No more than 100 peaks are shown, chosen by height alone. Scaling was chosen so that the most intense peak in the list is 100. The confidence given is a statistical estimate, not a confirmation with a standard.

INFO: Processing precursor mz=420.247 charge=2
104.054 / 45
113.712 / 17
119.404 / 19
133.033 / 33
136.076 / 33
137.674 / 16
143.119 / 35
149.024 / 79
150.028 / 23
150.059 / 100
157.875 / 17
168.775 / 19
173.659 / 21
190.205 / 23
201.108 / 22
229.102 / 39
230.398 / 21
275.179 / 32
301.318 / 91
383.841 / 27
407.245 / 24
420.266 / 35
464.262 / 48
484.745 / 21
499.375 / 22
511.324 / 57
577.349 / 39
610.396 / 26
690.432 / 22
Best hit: AVVHGILM
Match confidence: fairly confident, 95%
Mods: none | Chemical formula: C38H66N10O9S | Bond coverage: 4 of 7 | From protein: NPC intracellular cholesterol transporter 2 (NPC2, P61916) | Location: 72-79 | Precursor neutral mass: 838.479 Da | Stretches of unproven order: A1-H4
Fragment assignments:
150.059  y1
407.245  b4
464.262  b5
577.349  b6
690.432  b7
143.119  a2
104.054  Imm-M

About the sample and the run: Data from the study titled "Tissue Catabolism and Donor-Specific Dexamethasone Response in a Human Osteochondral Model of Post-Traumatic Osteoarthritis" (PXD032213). Taxon: Homo sapiens. Sample details: material: explant culture medium; clinical group: normal (Collins grade 0-1); treatment: no treatment; time: pooled medium days 3-21; medium: low-glucose phenol red-free DMEM. The proteins had been digested by trypsin. Acquisition details: instrument Q Exactive HF-X, fragmentation HCD.